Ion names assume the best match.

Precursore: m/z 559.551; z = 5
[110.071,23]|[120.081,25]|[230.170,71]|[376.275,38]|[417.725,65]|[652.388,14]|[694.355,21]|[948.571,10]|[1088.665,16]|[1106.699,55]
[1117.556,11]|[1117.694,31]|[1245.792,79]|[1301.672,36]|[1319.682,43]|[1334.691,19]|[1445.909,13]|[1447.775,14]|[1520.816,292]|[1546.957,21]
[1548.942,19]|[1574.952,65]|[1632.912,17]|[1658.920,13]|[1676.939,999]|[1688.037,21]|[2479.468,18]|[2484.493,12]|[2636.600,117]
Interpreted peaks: {"120.081": "immonium F", "230.170": "whole tag", "376.275": "y1", "652.388": "y3", "1106.699": "y5", "1245.792": "b4", "1445.909": "b6", "1546.957": "a7", "1548.942": "y9", "1574.952": "b7", "1688.037": "b8"}
Best hit: [+229.1629]-K[+229.1629]K[+229.1629]WDLSELPK[+229.1629]FEK[+229.1629]
Confidence: 99%
Formula: C118[13C]20H222N23[15N]5O31
Share of listed intensity explained: 19%
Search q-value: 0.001
From protein: Probable ATP-dependent RNA helicase DDX17 (DDX17, Q92841)
Location: 120-132
Species: Homo sapiens
Neutral mass: 2792.719 Da
Residues whose order the peaks leave open: K1-D4, L5-S6, P9-K10, F11-E12

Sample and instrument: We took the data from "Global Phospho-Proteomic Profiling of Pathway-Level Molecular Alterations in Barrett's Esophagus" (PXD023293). organism=Homo sapiens. The digesting enzyme was trypsin. Acquisition was done on Q Exactive HF-X. These are deconvoluted peaks, so an ion of higher charge, the precursor included, can appear at its 1+ m/z.